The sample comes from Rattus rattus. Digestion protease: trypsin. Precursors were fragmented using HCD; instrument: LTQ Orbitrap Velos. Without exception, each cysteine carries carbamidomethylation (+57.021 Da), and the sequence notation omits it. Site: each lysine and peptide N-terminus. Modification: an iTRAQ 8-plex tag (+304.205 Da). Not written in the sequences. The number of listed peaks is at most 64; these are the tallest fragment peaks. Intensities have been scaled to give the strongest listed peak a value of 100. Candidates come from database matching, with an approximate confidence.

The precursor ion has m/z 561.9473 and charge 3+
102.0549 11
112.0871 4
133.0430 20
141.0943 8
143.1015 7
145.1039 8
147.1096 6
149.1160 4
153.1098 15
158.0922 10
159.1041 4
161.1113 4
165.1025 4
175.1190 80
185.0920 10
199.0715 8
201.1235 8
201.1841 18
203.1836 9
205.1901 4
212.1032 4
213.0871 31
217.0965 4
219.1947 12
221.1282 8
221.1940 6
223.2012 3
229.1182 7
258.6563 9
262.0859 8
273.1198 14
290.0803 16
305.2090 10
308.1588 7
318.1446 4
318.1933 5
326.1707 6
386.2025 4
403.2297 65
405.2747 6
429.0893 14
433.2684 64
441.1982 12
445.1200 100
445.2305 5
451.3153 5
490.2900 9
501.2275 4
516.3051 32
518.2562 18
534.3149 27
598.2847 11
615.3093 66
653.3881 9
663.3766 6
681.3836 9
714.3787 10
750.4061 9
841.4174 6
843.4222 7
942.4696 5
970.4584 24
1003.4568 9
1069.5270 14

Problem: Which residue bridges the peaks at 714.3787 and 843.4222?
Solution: A residue mass of 129.0426, that of glutamate (E), matches the observed gap of 129.0435.

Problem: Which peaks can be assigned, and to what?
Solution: 102.0549 -> Imm-E, 112.0871 -> Imm-R-NH3, 133.0430 -> Imm-C(cam), 158.0922 -> y_1-NH3, 175.1190 -> y_1, 185.0920 -> int PD-CO, 201.1235 -> int EV-CO, 213.0871 -> int PD, 229.1182 -> int EV, 262.0859 -> int CE-CO, 273.1198 -> y_2-NH3, 290.0803 -> int CE, 305.2090 -> cleaved tag, 308.1588 -> y_5++, 326.1707 -> int EVP, 386.2025 -> y_3-NH3, 403.2297 -> y_3, 405.2747 -> a_1, 433.2684 -> b_1, 441.1982 -> int EVPD, 501.2275 -> y_4-NH3, 516.3051 -> b_2-H2O, 518.2562 -> y_4, 534.3149 -> b_2, 598.2847 -> y_5-NH3, 615.3093 -> y_5, 653.3881 -> a_3, 663.3766 -> b_3-H2O, 681.3836 -> b_3, 714.3787 -> y_6, 841.4174 -> b_4, 843.4222 -> y_7, 942.4696 -> a_5, 970.4584 -> b_5, 1003.4568 -> y_8, 1069.5270 -> b_6

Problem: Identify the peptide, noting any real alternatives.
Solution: QTFCEVPDLDR
Conf.: 99%